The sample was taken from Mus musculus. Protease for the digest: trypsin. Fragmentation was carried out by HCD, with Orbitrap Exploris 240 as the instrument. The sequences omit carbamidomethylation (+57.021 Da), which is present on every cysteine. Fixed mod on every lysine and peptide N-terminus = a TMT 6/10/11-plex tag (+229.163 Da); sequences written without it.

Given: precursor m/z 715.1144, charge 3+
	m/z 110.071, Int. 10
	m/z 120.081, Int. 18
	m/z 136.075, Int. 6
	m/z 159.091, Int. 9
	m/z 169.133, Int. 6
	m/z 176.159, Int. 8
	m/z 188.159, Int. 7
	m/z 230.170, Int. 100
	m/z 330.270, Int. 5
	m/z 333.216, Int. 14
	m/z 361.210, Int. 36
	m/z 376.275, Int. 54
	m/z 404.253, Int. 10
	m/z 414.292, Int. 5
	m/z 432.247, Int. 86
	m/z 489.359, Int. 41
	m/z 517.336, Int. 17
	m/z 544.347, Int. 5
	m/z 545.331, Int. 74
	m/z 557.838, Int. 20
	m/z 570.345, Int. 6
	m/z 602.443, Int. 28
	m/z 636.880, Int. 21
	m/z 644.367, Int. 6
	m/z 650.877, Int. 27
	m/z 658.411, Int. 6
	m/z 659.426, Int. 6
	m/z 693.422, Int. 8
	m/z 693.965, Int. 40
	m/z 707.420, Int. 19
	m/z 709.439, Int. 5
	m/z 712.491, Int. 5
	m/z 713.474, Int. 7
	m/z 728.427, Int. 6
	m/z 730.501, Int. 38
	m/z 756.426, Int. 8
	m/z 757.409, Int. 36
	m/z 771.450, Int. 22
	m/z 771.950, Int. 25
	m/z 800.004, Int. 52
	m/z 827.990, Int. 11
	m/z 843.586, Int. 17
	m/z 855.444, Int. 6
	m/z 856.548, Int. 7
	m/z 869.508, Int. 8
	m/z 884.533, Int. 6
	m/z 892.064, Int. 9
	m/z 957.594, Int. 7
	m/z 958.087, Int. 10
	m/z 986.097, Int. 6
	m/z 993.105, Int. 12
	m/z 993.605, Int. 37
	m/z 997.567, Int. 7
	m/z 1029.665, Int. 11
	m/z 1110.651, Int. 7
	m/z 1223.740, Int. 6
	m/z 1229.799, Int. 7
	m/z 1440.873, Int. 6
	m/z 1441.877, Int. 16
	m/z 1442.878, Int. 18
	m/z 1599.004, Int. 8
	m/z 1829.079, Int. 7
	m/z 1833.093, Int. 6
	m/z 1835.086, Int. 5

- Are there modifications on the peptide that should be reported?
  None.

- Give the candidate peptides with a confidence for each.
  MAIPDKWIQLLK (confidence 99%)

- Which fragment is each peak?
  230.17 = cleaved tag, 432.25 = b_2, 545.33 = b_3, 376.28 = y_1, 800.00 = y_9^2+, 489.36 = y_2, 693.97 = y_7^2+, 730.50 = y_4, 361.21 = b_1, 757.41 = b_5, 602.44 = y_3, 650.88 = b_7^2+, 771.95 = b_9^2+ iso1, 771.45 = b_9^2+, 557.84 = b_6^2+, 707.42 = b_8^2+, 843.59 = y_5, 517.34 = a_3, 333.22 = a_1, 827.99 = b_10^2+, 1029.67 = y_6, 404.25 = a_2, 159.09 = W immonium, 892.06 = y_11^2+, 756.43 = internal PDKW, 1599.00 = y_9, 869.51 = internal PDKWI, 856.55 = y_10^2+, 997.57 = internal PDKWIQ, 713.47 = y_4-NH3, 884.53 = b_11^2+, 570.35 = internal PDK, 544.35 = internal KW, 712.49 = y_4-H2O, 709.44 = parent-NH3^3+

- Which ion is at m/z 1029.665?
  m/z 1029.665 represents y_6, namely the last 6 residues (WIQLLK), charge 1+.

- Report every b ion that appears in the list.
  b1, b2, b3, b5, b6, b7, b8, b9, b10 and b11.

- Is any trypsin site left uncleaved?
  The enzyme failed to cut after K6, giving a count of 1.